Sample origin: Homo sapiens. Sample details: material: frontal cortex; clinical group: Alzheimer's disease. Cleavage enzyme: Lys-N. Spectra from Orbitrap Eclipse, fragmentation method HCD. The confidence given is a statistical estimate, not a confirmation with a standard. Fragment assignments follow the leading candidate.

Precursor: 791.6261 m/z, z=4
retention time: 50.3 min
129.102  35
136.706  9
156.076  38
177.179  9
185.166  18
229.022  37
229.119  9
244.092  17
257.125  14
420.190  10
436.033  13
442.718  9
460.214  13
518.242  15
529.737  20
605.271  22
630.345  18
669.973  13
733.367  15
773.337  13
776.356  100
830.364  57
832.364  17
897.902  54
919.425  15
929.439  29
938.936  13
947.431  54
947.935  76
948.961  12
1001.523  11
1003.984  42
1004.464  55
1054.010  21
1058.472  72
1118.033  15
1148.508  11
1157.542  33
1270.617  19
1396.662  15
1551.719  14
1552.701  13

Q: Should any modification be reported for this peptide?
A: No, none.

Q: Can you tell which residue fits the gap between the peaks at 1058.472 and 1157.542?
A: Difference 99.070, in line with valine (V) (residue mass 99.068).

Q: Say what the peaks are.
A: 156.076: y1 +H, 257.125: y2 +T, 420.190: y3 +Y, 605.271: y5 +GQ, 733.367: y6 +K, 919.425: y8 +GE, 460.214: y8 2+, 1551.719: y13, 776.356: y13 2+, 897.902: y15 2+ +NE, 947.431: y16 2+ +V, 1003.984: y17 2+ +L, 1118.033: y19 2+ +EV, 1396.662: y26 2+, 773.337: b8, 830.364: b9 +G, 929.439: b10 +V, 1058.472: b11 +E, 529.737: b11 2+, 1157.542: b12 +V, 1270.617: b13 +L, 832.364: y14-NH3 2+, 938.936: y16-NH3 2+, 229.119: VE internal, 244.092: NE internal, 947.935: y16 2+ iso1

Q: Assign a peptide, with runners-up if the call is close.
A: KNETGGGEGVEVLVNEPYEKDGEKGQYTH
P(correct): 99%
Other possibilities: none

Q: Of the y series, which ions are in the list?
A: y1, y2, y3, y5, y6, y8, y13, y15, y16, y17, y19 and y26.

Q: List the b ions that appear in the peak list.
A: b8, b9, b10, b11, b12 and b13.